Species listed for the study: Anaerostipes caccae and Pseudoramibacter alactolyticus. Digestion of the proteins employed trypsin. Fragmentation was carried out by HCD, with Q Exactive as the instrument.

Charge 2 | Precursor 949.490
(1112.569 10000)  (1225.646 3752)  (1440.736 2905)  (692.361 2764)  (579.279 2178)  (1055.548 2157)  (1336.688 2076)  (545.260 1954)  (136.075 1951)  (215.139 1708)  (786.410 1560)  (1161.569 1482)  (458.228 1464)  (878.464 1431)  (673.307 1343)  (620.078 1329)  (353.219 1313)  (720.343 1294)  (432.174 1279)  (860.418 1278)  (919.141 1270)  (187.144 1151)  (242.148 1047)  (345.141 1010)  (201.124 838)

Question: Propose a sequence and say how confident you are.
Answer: ITDQSQIGTYVLTEMAK
Confidence: good, 90%
Not ruled out: none close

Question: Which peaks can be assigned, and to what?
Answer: 579.279 (y5) | 692.361 (y6) | 1055.548 (y9) | 1112.569 (y10) | 1225.646 (y11) | 1440.736 (y13) | 215.139 (b2) | 458.228 (b4) | 545.260 (b5) | 673.307 (b6) | 786.410 (b7) | 201.124 (y2-NH3) | 1336.688 (y12-NH3) | 187.144 (a2) | 242.148 (internal QI) | 345.141 (internal TDQ) | 432.174 (internal TDQS) | 136.075 (immonium Y)

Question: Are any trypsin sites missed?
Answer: Count: 0.

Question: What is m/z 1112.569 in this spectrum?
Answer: The annotation at m/z 1112.569 is y10, which stands for the last 10 residues (GTYVLTEMAK), charge 1+.

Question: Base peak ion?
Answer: mz=1112.569; ion=y10; description=the last 10 residues (GTYVLTEMAK), charge 1+